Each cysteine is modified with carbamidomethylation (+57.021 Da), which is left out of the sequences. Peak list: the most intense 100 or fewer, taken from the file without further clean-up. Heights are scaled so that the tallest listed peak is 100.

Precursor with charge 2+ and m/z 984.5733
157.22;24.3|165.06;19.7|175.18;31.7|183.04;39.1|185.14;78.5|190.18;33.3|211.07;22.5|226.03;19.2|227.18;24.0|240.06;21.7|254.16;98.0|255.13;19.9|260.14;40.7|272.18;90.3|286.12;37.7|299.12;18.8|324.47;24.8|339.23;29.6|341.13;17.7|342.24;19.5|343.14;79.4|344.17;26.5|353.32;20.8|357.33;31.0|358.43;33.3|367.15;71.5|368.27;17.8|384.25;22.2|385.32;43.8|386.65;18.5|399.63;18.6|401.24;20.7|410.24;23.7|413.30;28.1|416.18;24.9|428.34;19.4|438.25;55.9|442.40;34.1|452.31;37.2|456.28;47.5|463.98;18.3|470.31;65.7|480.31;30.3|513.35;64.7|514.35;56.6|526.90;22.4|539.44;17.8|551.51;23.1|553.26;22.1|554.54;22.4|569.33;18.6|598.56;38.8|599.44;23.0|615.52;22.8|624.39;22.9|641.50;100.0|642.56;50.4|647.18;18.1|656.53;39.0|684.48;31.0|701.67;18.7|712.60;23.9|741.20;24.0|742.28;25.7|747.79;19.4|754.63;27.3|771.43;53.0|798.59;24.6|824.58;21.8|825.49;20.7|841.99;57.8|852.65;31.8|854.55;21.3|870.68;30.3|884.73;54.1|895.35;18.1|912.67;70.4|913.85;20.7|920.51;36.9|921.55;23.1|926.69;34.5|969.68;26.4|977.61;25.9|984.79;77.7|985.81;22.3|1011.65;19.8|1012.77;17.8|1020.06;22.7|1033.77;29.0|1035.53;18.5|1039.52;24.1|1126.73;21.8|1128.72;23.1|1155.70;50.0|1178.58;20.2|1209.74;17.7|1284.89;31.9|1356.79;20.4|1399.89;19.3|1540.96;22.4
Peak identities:
157.22: a2
185.14: b2
254.16: b3-H2O
260.14: y2
272.18: b3
367.15: b4-H2O
368.27: b4-H2O isotope
385.32: b4
428.34: a5
438.25: b5-H2O
452.31: y4-H2O
456.28: b5
470.31: y4
551.51: b6-H2O
569.33: b6
624.39: y5-NH3
641.50: y5
642.56: y5 isotope
684.48: b7
754.63: y6
824.58: y7-NH3 or b9-H2O
912.67: y8
913.85: y8 isotope
1011.65: y9
1126.73: y10
1209.74: y11-H2O
1284.89: y12
1399.89: y13
Candidate peptides: {"LASIALDGTDVASIK(+43.01)PLLK": "85%"}
Modified residues: carbamylation on K15
Calculated mass: 1967.1303 Da
Bonds covered: 13 of 18
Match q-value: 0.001
Protein's organism: Methylorubrum extorquens
Measured neutral mass: 1967.132 Da

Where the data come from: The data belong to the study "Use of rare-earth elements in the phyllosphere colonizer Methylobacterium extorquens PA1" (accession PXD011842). Derived from Methylorubrum extorquens PA1. Recorded for this sample: strain: PA1; material: bacterial cells. Protease used: trypsin. These are HCD spectra acquired on Orbitrap Fusion. Fragments were measured at unit resolution, so match them within 0.5 m/z.